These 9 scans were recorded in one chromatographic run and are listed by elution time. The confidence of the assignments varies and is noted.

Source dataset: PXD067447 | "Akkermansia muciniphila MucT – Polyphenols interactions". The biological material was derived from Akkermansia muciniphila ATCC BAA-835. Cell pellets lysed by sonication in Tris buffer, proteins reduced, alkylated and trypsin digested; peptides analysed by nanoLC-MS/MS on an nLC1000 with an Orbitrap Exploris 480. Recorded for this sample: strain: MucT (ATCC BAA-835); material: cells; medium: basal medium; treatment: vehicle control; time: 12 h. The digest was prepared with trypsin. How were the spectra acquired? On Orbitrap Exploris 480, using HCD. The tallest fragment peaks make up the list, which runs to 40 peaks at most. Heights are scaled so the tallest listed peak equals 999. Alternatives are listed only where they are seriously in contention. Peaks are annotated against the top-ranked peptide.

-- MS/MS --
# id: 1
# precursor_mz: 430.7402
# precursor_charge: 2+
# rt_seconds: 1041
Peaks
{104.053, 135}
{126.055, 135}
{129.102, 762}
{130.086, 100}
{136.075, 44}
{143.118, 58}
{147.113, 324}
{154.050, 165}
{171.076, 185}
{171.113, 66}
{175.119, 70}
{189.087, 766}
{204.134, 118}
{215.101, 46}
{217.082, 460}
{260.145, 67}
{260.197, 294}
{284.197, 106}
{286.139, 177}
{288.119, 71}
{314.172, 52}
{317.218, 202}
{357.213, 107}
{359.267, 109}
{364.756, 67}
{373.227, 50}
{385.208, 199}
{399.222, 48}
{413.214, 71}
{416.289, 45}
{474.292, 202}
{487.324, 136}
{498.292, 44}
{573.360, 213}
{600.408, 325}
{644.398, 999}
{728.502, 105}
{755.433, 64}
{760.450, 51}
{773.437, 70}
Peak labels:
147.113	y1 +K
260.197	y2 +L
359.267	y3 +V
474.292	y4 +D
573.360	y5 +V
644.398	y6 +A
773.437	y7 +E
217.082	b2 +SE
288.119	b3 +A
129.102	y1-H2O
130.086	y1-NH3
755.433	y7-H2O
189.087	a2
143.118	int(AV-CO)
171.113	int(AV)
215.101	int(VD)
286.139	int(AVD)
314.172	int(VDV)
385.208	int(AVDV)
First choice: SEAVDVLK (prob. 0.99)
Mods: none
Formula: C37H65N9O14
Monoisotopic mass: 859.4651 Da
Precursor error: +0.9 ppm
Measured neutral mass: 859.466 Da
Probably mixed in: MKIAVIGK, 2+, precursor 430.28. Ions: y2 204.134, b2 260.145, y3 317.218, b3 373.227, y4 416.289, y5 487.324, y6 600.408, y7 728.502

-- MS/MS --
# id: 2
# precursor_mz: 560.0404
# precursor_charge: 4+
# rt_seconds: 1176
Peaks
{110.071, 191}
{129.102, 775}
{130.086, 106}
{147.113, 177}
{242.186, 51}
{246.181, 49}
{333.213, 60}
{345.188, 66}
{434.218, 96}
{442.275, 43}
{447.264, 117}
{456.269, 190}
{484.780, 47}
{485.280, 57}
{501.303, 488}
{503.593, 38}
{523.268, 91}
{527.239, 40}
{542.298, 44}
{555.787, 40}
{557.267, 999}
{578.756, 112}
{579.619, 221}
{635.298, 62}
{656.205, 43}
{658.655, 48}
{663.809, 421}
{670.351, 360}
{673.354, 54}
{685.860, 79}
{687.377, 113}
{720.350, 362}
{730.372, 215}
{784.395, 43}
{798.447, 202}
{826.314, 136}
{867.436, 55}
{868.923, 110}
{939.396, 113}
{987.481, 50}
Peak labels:
147.113	y1 +K
246.181	y2 +V
333.213	y3 +S
501.303	y5 +PA
673.354	y7 +GD
730.372	y8 +G
867.436	y9 +H
434.218	y9(2+)
578.756	y12(2+) +CGE
635.298	y13(2+) +I
663.809	y14(2+) +G
720.350	y15(2+) +L
784.395	y16(2+) +K
523.268	y16(3+)
345.188	b3 +STR
557.267	b5 +PD
670.351	b6 +I
798.447	b7 +K
456.269	b8(2+) +L
484.780	b9(2+) +G
685.860	b13(2+)
868.923	b17(2+)
579.619	b17(3+)
129.102	y1-H2O
130.086	y1-NH3
447.264	b8-H2O(2+)
987.481	b20-H2O(2+)
555.787	p-NH3(4+)
242.186	int(IK)
110.071	Imm-H
485.280	b9(2+) 13C
First choice: STRPDIKLGICGEHGGDPASVK (prob. 0.99)
Mods: none
Formula: C94H157N29O32S
Monoisotopic mass: 2236.1270 Da
Precursor error: +2.4 ppm
Measured neutral mass: 2236.132 Da

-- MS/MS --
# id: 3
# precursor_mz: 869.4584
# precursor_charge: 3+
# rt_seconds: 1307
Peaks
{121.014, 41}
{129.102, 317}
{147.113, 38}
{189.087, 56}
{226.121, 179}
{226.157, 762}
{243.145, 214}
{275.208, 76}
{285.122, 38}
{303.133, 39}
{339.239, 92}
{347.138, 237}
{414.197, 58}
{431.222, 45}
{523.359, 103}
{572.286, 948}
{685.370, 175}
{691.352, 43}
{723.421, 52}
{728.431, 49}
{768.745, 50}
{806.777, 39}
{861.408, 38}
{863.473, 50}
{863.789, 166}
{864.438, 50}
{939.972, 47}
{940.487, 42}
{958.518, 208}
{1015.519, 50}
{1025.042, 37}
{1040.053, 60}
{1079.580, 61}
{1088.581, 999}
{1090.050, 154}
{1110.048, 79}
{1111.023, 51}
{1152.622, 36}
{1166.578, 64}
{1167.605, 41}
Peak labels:
147.113	y1 +K
275.208	y2 +K
728.431	y6
958.518	y17(2+)
1040.053	y18(2+) +Y
1088.581	y19(2+) +P
1152.622	y20(2+) +K
189.087	b2 +ST
303.133	b3 +N
431.222	b4 +K
691.352	b6 +PY
939.972	b17(2+)
1110.048	b20(2+) +PNE
1166.578	b21(2+) +I
129.102	y1-H2O
1079.580	y19-H2O(2+)
285.122	b3-H2O
414.197	b4-NH3
863.789	p-NH3(3+)
First choice: STNKPYPSGTVLRDTNFPNEIKK (prob. 0.90)
Mods: none
Formula: C115H184N32O37
Monoisotopic mass: 2605.3500 Da
Precursor error: +1.3 ppm
Measured neutral mass: 2605.353 Da

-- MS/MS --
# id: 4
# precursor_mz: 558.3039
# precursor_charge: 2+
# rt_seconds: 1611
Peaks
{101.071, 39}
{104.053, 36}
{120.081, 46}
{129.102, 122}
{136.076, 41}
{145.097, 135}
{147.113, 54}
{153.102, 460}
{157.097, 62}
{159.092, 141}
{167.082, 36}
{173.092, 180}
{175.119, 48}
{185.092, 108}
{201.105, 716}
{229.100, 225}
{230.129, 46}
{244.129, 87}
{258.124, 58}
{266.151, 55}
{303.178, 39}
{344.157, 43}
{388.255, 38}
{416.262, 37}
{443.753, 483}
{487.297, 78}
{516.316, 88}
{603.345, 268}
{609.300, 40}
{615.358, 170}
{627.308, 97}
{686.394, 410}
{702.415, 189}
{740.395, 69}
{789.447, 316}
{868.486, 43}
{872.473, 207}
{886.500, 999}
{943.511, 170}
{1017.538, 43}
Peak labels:
175.119	y1 +R
303.178	y2 +Q
416.262	y3 +L
487.297	y4 +A
615.358	y5 +Q
686.394	y6 +A
872.473	y7 +W
943.511	y8 +A
173.092	b2 +TA
244.129	b3 +A
145.097	a2
101.071	Imm-Q
159.092	Imm-W
First choice: TAAWAQALQR (prob. 0.99)
Mods: none
Formula: C49H78N16O14
Monoisotopic mass: 1114.5883 Da
Precursor error: +4.4 ppm
Measured neutral mass: 1114.593 Da

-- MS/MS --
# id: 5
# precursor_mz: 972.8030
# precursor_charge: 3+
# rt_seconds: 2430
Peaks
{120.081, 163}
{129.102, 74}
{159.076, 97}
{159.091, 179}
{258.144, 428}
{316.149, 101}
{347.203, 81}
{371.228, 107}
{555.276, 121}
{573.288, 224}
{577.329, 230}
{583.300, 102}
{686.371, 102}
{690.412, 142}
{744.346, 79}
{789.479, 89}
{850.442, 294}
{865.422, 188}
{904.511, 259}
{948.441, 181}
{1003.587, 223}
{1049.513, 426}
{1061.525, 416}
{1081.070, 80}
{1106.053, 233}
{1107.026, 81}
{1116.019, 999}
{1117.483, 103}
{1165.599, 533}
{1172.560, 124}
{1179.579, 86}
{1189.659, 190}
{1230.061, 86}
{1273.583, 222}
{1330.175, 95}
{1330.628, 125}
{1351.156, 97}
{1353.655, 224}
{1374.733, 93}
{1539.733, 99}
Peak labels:
347.203	y3 +ATR
850.442	y7
1165.599	y10 +PAF
583.300	y10(2+)
1353.655	y12 +GM
1539.733	y13 +W
1116.019	y19(2+)
1172.560	y20(2+) +I
1230.061	y21(2+) +D
1273.583	y22(2+) +S
159.076	b2 +TG
258.144	b3 +V
371.228	b4 +L
573.288	b6 +SD
686.371	b7 +I
555.276	b6-H2O
316.149	int(LSD)
120.081	Imm-F
159.091	Imm-W
First choice: TGVLSDIPENSTYWGMPAFPYKDATR (prob. 0.90)
Mods: none
Formula: C132H194N32O41S
Monoisotopic mass: 2915.3800 Da
Precursor error: +2.5 ppm
Measured neutral mass: 2915.387 Da
Probably mixed in: EFRVEASELPAEGAKDPGVDLFSAGQWVDVIGTSKGK, 4+, precursor 973.25. Ions: y6 577.329, y7 690.412, y8 789.479, y9 904.511, b8 948.441, b9 1061.525, y11 1189.659, y13 1374.733

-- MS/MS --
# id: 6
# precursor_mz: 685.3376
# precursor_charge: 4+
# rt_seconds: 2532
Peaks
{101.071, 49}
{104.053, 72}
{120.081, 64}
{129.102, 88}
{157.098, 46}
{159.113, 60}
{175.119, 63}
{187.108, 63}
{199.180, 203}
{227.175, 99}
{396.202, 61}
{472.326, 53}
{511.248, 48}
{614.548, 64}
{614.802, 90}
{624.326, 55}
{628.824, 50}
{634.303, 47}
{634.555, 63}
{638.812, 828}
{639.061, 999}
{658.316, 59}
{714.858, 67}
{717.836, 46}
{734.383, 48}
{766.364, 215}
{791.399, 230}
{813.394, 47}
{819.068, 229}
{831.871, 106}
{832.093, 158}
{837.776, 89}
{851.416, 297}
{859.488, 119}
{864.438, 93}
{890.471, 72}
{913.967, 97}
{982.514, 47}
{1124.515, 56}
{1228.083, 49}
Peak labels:
175.119	y1 +R
734.383	y6
791.399	y7 +G
396.202	y7(2+)
890.471	y8 +V
511.248	y9(2+) +M
1124.515	y10 +C
1228.083	y22(2+)
819.068	y22(3+)
614.548	y22(4+)
851.416	y23(3+) +P
638.812	y23(4+)
187.108	b2 +VS
159.113	a2
101.071	Imm-Q
104.053	Imm-M
120.081	Imm-F
614.802	y22(4+) 13C
639.061	y23(4+) 13C
First choice: VSPPSSTADRVEQFLCMVGSQSEKR (prob. 0.90)
Mods: none
Formula: C114H188N34O40S2
Monoisotopic mass: 2737.3163 Da
Precursor error: +1.8 ppm
Measured neutral mass: 2737.321 Da

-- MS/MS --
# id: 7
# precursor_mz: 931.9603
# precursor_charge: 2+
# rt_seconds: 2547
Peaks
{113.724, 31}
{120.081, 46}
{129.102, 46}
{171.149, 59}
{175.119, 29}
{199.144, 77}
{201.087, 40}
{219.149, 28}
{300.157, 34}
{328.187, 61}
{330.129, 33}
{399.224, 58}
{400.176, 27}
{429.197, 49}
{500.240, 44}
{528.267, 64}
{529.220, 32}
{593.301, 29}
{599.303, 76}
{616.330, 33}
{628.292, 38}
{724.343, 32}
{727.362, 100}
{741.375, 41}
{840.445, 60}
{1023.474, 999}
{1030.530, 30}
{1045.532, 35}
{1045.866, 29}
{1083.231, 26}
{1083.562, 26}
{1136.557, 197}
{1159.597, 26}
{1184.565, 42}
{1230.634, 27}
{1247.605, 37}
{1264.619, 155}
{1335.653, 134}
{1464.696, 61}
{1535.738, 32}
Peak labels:
175.119	y1 +R
593.301	y5
724.343	y6 +M
1023.474	y9 +PMA
1136.557	y10 +I
1264.619	y11 +Q
1335.653	y12 +A
1464.696	y13 +E
1535.738	y14 +A
199.144	b2 +VV
328.187	b3 +E
399.224	b4 +A
528.267	b5 +E
599.303	b6 +A
727.362	b7 +Q
840.445	b8 +I
171.149	a2
201.087	int(EA)
300.157	int(VEA)
330.129	int(EAE)
429.197	int(VEAE)
120.081	Imm-F
First choice: VVEAEAQIPMAMAEAFR (prob. 0.99)
Mods: none
Formula: C81H131N21O25S2
Monoisotopic mass: 1861.9066 Da
Precursor error: -0.3 ppm
Measured neutral mass: 1861.906 Da

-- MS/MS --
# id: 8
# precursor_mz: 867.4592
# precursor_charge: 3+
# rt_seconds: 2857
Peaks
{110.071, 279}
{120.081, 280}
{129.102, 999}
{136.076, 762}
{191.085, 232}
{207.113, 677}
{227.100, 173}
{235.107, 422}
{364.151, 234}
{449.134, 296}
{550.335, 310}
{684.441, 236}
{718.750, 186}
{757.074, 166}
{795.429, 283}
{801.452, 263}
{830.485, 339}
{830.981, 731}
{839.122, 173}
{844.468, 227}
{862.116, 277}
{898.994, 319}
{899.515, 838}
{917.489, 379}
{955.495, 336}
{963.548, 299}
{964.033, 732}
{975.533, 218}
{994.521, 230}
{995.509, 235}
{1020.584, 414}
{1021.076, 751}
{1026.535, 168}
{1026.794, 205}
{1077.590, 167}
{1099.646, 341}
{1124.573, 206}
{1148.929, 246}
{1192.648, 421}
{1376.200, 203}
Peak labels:
830.485	y15(2+)
898.994	y16(2+) +H
963.548	y17(2+) +E
449.134	b4
191.085	a2
110.071	Imm-H
136.076	Imm-Y
First choice: SMDDLLEHGVTVLTLGQYLRPSR (prob. 0.60)
Measured neutral mass: 2599.356 Da

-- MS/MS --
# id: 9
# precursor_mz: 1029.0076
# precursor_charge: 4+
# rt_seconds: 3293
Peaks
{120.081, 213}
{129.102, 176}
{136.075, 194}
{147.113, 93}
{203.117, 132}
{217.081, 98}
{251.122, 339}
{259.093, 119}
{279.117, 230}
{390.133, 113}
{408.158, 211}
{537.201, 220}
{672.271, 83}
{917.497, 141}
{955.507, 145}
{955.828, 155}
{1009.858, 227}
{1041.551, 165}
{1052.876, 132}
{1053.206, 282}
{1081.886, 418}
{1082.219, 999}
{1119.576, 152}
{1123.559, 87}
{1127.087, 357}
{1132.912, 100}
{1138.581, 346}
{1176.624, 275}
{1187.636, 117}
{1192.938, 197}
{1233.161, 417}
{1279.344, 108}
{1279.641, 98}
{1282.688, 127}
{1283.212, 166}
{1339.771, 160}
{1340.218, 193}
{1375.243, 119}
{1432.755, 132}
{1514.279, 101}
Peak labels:
147.113	y1 +K
1127.087	y21(2+)
1176.624	y22(2+) +V
1233.161	y23(2+) +L
1282.688	y24(2+) +V
1375.243	y26(2+) +AN
1432.755	y27(2+) +D
955.507	y27(3+)
1514.279	y28(2+) +Y
1009.858	y28(3+)
1052.876	y29(3+) +E
1081.886	y30(3+) +S
1119.576	y31(3+) +L
1138.581	y32(3+) +G
1192.938	y33(3+) +Y
279.117	b2 +FM
408.158	b3 +E
537.201	b4 +E
129.102	y1-H2O
251.122	a2
217.081	int(SE)
259.093	int(EE)
390.133	int(MEE)
120.081	Imm-F
136.075	Imm-Y
1053.206	y29(3+) 13C
1082.219	y30(3+) 13C
First choice: FMEEYGLSEYDANVLVGDLELARFFEEAARGTASGKK (prob. 0.90)
Mods: none
Formula: C183H278N46O60S
Monoisotopic mass: 4111.9837 Da
Precursor error: +4.3 ppm
Measured neutral mass: 4112.001 Da